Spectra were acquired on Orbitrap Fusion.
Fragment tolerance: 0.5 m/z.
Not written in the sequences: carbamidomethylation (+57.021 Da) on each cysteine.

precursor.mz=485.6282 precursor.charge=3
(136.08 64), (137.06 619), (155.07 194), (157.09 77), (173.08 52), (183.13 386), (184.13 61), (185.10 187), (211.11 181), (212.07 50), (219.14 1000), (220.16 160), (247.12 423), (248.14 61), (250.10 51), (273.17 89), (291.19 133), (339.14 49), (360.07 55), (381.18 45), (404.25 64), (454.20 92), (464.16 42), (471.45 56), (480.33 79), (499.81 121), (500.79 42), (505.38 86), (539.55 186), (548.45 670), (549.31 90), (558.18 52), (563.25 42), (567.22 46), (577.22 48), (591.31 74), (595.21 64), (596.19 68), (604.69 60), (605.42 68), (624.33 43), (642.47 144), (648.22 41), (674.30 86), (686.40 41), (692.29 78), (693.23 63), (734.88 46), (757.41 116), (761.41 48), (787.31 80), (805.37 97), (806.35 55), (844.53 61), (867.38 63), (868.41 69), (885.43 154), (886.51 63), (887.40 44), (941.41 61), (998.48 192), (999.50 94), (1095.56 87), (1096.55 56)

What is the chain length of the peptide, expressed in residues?
Its length is 12 residues.

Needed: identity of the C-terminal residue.
That is lysine (K).

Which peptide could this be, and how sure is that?
1. FVLPLQDHTIK[Label:13C(6)15N(2)]K[Label:13C(6)15N(2)] - 0.99

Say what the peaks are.
mz,ion
155.07,y1
291.19,y2
404.25,y3
505.38,y4
642.47,y5
757.41,y6
885.43,y7
998.48,y8
499.81,y8^2
1095.56,y9
548.45,y9^2
247.12,b2
137.06,y1-H2O
273.17,y2-H2O
624.33,y5-H2O
868.41,y7-NH3
219.14,a2
886.51,y7 13C
999.50,y8 13C
1096.55,y9 13C

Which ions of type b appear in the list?
b2.